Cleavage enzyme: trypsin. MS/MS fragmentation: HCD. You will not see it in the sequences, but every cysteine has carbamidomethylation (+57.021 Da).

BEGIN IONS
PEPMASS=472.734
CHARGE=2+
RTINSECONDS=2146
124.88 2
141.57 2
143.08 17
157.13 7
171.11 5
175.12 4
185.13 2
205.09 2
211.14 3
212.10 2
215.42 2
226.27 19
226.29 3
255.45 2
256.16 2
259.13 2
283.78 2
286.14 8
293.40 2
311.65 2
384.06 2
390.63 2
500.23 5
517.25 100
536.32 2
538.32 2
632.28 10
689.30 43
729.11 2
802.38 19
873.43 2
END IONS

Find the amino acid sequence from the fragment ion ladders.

Neutral precursor mass: 943.453 Da, from m/z 472.734 at charge 2+.

y ladder, starting at 19.018 for water plus a proton, read from the C-terminus:
y1 175.12: +156.10 = R
y 517.25: +342.13 = an unassigned stretch
y 632.28: +115.03 = D
y 689.30: +57.02 = G
y 802.38: +113.08 = L/I
y 873.43: +71.05 = A
Taking the last y ion from MH+ leaves 71.03 = A

b series, reading in from the N-terminus, initial value a proton (1.007):
b2 143.08: +142.07 = a gap consistent with A + A
b3 256.16: +113.08 = L/I

Reading, N- to C-terminus: AALGD[gap 342.13]R (unresolved stretches are given as masses). I and L are not distinguished.

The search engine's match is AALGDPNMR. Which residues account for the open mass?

The gap of 342.13 is PNM, calculated 342.136.
Its calculated mass is 943.455 Da, and the precursor gives 943.453.

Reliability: secure, 99%
Ions assigned: 143.08 = b2; 157.13 = internal-AL-CO; 171.11 = internal-LG; 175.12 = y1; 185.13 = internal-AL; 212.10 = internal-PN; 256.16 = b3; 259.13 = y4++; 286.14 = internal-LGD; 500.23 = y4-NH3; 517.25 = y4; 632.28 = y5; 689.30 = y6; 802.38 = y7; 873.43 = y8